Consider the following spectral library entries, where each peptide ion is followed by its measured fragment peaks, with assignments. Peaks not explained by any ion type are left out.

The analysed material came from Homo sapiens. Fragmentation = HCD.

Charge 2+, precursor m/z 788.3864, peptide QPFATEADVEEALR
120.0810 32 Imm-F
173.0922 2 internal AT
175.1193 10 y1
191.1180 1 internal FA-CO
198.1246 2 a2
208.1081 17 b2-H2O
209.0918 2 b2-NH3
219.1125 4 internal FA
226.1197 2 b2
231.0962 1 internal TE
302.1527 7 internal FAT-H2O
320.1599 2 internal FAT
356.1606 16 b3-NH3
359.2394 6 y3
427.1959 9 b4-NH3
488.2825 5 y4
527.2574 1 b5-H2O
528.2477 7 b5-NH3
593.2915 2 y11-H2O^2+
617.3271 7 y5
716.3942 18 y6
779.3802 100 prec-H2O^2+
831.4194 17 y7
842.3593 2 b8-H2O
902.4547 27 y8
1013.5013 2 y9-H2O
1031.5001 28 y9
1132.5454 32 y10
1350.6610 23 y12
P(correct): 99%

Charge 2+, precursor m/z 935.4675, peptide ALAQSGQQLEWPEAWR
157.1337 13 a2
175.1189 15 y1
185.1286 21 b2
200.1030 9 internal AQ
215.1392 2 internal LE-CO
216.0979 3 internal QS
242.1485 2 internal QL
243.1341 2 internal LE
256.1656 8 b3
273.1191 2 internal QSG
313.1872 2 internal LAQ
361.1982 9 y2
384.2216 5 b4
401.1765 2 internal QSGQ
432.2342 16 y3
471.2583 2 b5
561.2775 2 y4
639.3041 2 b7-NH3
641.3047 5 y5-NH3
656.3384 5 b7
658.3301 100 y5
799.3813 6 y13-NH3^2+
826.3939 3 y6-H2O
844.4122 60 y6
955.4479 5 y7-H2O
973.4500 31 y7
1026.5205 6 b10
1086.5403 23 y8
1195.5835 2 b11-NH3
1212.5977 6 b11
1214.5947 18 y9
1325.6351 2 y10-NH3
1342.6449 8 y10
1399.6735 25 y11
1486.7050 33 y12
P(correct): 99%